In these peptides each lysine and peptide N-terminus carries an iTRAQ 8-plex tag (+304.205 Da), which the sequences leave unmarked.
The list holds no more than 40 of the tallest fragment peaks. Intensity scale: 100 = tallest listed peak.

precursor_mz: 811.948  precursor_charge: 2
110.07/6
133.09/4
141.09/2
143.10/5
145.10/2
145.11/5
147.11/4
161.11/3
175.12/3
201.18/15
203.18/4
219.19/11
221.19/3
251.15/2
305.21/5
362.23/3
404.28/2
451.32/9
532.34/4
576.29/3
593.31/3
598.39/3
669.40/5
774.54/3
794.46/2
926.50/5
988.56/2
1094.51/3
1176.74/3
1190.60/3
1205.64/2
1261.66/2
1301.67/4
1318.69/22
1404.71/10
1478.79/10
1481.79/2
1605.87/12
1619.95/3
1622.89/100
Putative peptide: GSWYSMRK
Confidence: very likely
Backbone bonds with an ion: 3 of 7 | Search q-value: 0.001 | Protein: Fibrinogen beta chain (FGB, P02675) | Measured neutral mass: 1621.881 Da | Residues the ladder does not order: S2-W3, Y4-R7
Interpreted peaks:
305.21	whole tag
362.23	b1
451.32	y1
988.56	y5
1261.66	y7
1622.89	precursor

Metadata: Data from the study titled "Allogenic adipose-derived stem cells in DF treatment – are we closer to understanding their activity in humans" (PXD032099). Organism(s): Homo sapiens. Experimental condition: material: wound scraping; clinical group: neuropathic diabetic foot ulcer. For digestion, trypsin was used. Instrument for these spectra: Q Exactive. The peak lists were processed by MaxQuant, which moves fragments of known charge to their 1+ m/z.